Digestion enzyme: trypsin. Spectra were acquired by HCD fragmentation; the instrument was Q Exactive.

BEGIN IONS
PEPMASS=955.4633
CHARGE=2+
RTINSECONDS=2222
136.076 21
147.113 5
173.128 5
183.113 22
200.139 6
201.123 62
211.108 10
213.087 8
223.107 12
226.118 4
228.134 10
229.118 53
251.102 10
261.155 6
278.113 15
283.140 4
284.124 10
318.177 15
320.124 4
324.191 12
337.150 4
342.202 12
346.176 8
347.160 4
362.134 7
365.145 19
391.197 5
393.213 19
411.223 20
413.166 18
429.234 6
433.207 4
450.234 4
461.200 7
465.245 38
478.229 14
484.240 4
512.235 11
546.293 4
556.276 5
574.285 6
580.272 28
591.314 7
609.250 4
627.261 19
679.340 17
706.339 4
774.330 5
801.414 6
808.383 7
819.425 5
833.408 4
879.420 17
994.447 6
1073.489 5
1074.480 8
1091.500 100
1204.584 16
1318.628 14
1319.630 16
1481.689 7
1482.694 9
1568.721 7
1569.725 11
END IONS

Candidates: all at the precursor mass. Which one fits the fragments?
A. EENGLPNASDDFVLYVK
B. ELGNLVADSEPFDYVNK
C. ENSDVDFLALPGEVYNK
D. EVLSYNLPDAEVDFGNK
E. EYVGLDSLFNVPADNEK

The answer is D. b and y ions that find a matching peak: 1 for A, 2 for B, 2 for C, 19 for D and 1 for E.

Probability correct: 0.99
What each peak is: 136.076: imm. Y; 147.113: y1; 200.139: NL-CO internal; 201.123: a2; 211.108: b2-H2O; 213.087: PD internal; 223.107: SY-CO internal; 228.134: NL internal; 229.118: b2; 251.102: SY internal; 261.155: y2; 278.113: YN internal; 284.124: PDA internal; 318.177: y3; 320.124: DFG internal; 324.191: b3-H2O; 342.202: b3; 365.145: SYN internal; 391.197: YNL internal; 411.223: b4-H2O; 413.166: PDAE internal; 429.234: b4; 465.245: y4; 478.229: LSYN internal; 512.235: PDAEV internal; 574.285: b5-H2O; 580.272: y5; 627.261: PDAEVD internal; 679.340: y6; 706.339: b6; 801.414: b7-H2O; 808.383: y7; 819.425: b7; 879.420: y8; 994.447: y9; 1073.489: y10-H2O; 1074.480: y10-NH3; 1091.500: y10; 1204.584: y11; 1318.628: y12; 1319.630: y12 iso1; 1481.689: y13; 1482.694: y13 iso1; 1568.721: y14; 1569.725: y14 iso1